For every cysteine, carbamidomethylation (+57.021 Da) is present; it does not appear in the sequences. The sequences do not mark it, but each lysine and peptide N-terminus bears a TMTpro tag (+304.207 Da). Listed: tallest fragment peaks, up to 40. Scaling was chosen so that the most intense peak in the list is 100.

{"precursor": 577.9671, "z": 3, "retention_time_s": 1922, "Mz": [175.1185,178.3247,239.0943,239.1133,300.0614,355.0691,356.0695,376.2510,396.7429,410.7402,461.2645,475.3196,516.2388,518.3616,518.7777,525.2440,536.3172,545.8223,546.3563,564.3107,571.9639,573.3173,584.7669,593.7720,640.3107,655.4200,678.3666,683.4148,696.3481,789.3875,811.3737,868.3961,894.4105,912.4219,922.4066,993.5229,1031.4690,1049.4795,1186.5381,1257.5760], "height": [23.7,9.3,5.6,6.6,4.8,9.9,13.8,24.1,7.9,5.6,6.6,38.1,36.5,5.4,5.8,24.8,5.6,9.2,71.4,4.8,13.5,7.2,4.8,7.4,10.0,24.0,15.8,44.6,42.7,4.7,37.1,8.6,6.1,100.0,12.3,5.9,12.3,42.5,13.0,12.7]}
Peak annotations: 175.1185 -> y1; 239.1133 -> internal-HT; 376.2510 -> b1; 410.7402 -> b5^2; 461.2645 -> b6^2; 475.3196 -> b2; 516.2388 -> y8-H2O^2; 518.3616 -> a3; 518.7777 -> b7^2; 525.2440 -> y8^2; 536.3172 -> y4; 546.3563 -> b3; 571.9639 -> prec-H2O^3; 584.7669 -> y9-H2O^2; 593.7720 -> y9^2; 640.3107 -> b9-H2O^2; 655.4200 -> a4; 683.4148 -> b4; 696.3481 -> y5; 811.3737 -> y6; 894.4105 -> y7-H2O; 912.4219 -> y7; 1031.4690 -> y8-H2O; 1049.4795 -> y8; 1186.5381 -> y9; 1257.5760 -> y10
Suggested sequence: AVAHHTDCTFIR
Estimated probability: 0.99
Precursor mass error: -3.0 ppm
Share of listed intensity explained: 84%
Bond coverage: 9 of 11
From protein: 26S proteasome regulatory subunit 8 (PSMC5, P62195)
Neutral mass: 1730.879 Da
Residues whose order the peaks leave open: T9-I11

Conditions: organism=Homo sapiens. Recorded for this sample: strain: SK-N-BE(2)C; material: cells; medium: DMEM with 10% fetal bovine serum; mixed conditions: Regorafenib vs DMSO vehicle, DHODH shRNA knockdown vs LacZ control; fraction: fraction 7. Peptides were generated by digestion with trypsin. Fragment spectra were generated by HCD and measured on Orbitrap Fusion Lumos.